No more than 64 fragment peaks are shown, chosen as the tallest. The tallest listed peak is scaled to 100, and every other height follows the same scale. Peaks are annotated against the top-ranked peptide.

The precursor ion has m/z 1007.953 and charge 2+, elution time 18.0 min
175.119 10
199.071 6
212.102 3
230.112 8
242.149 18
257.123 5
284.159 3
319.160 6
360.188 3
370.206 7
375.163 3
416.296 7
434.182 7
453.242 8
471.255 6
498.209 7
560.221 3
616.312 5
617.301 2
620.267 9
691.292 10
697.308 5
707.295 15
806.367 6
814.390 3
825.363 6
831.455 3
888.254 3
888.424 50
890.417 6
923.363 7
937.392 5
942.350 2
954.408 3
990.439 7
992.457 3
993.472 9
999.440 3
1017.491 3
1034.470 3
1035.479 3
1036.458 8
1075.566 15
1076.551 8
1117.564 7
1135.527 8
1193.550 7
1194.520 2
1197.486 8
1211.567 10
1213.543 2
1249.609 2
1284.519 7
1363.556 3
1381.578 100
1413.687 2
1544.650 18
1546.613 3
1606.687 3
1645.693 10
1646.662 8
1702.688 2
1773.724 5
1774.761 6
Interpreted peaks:
- 175.119: y1 +R
- 498.209: y3 +YC[Carbamidomethyl]
- 697.308: y5 +AQ
- 825.363: y6 +Q
- 954.408: y7 +E
- 1197.486: y10 +GGE
- 1284.519: y11 +S
- 1381.578: y12 +P
- 691.292: y12^2
- 1544.650: y13 +Y
- 1645.693: y14 +T
- 1773.724: y15 +Q
- 242.149: b2 +IQ
- 370.206: b3 +Q
- 471.255: b4 +T
- 937.392: y7-NH3
- 1363.556: y12-H2O
- 453.242: b4-H2O
- 616.312: b5-H2O
- 617.301: b5-NH3
- 999.440: precursor-NH3^2
- 212.102: internal QT-H2O
- 230.112: internal QT
- 257.123: internal QQ
Sequences that fit:
1. IQQTYPSGGEEQAQYC[Carbamidomethyl]R (prob. 99%)
PTMs: carbamidomethylation on C16 | Elemental formula: C84H127N25O31S | Theoretical neutral mass: 2013.8851 Da | Share of listed intensity explained: 50% | Cleavages seen: 11 of 16 | Species: Homo sapiens | Measured neutral mass: 2013.891 Da

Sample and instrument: The specimen is from Homo sapiens. Sample conditions: run type: fraction series; strain: Hep3B; material: cells; health: hepatocellular carcinoma; method: Q Exactive, data-dependent LC-MS/MS; fraction: fraction 19. Spectra were acquired by HCD fragmentation.